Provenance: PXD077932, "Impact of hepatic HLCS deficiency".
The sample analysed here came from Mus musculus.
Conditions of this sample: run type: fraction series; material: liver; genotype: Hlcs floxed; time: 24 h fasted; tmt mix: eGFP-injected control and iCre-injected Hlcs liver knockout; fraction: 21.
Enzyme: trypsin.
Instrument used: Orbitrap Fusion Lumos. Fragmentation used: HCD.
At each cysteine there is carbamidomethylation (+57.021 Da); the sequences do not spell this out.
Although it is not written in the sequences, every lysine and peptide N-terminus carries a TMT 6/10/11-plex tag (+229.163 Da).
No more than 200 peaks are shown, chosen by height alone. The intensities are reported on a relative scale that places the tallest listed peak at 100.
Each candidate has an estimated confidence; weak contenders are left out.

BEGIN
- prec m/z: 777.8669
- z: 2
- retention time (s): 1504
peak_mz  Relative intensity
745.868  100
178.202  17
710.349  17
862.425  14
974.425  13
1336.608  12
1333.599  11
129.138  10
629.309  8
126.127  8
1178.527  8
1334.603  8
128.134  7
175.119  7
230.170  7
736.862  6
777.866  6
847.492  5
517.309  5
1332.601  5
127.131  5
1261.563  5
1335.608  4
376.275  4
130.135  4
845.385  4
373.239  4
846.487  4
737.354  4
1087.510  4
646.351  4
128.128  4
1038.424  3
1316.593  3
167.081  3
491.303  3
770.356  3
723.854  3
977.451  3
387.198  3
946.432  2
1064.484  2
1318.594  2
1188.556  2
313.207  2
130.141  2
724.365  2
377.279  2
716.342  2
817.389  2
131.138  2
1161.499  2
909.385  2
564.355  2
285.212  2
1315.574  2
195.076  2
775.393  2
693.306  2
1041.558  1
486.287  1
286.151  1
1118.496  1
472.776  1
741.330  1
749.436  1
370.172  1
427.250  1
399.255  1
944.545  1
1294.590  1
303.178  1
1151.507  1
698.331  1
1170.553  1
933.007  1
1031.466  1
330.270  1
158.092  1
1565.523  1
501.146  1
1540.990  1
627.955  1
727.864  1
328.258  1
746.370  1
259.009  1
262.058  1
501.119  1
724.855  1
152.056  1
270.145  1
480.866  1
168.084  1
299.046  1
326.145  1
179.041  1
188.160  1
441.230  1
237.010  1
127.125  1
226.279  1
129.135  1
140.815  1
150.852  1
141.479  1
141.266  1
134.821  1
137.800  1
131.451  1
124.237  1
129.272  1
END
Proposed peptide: M[+15.9949]NSDSEELTQR [confident]
Modifications: oxidation on M1 | Elemental formula: C58[13C]4H104N17[15N]O26S | Theoretical neutral mass: 1553.7194 Da | Error: -0.1 ppm | Precursor neutral mass: 1553.719 Da | Stretches of unproven order: none
Peaks accounted for: 126.127 [reporter], 127.125 [reporter], 127.131 [reporter], 128.128 [reporter], 128.134 [reporter], 129.135 [reporter], 129.138 [reporter], 130.135 [reporter], 130.141 [reporter], 131.138 [reporter], 158.092 [y1-NH3], 175.119 [y1], 230.170 [whole tag], 286.151 [y2-NH3], 303.178 [y2], 387.198 [y3-NH3], 427.250 [b2-CH4SO], 517.309 [y4], 629.309 [b4-CH4SO], 646.351 [y5], 693.306 [b4], 716.342 [b5-CH4SO], 745.868 [prec-CH4SO++], 746.370 [prec-CH4SO++ isotope], 775.393 [y6], 777.866 [prec++], 845.385 [b6-CH4SO], 862.425 [y7], 909.385 [b6], 974.425 [b7-CH4SO], 977.451 [y8], 1038.424 [b7], 1064.484 [y9], 1087.510 [b8-CH4SO], 1151.507 [b8], 1161.499 [y10-NH3], 1178.527 [y10], 1188.556 [b9-CH4SO]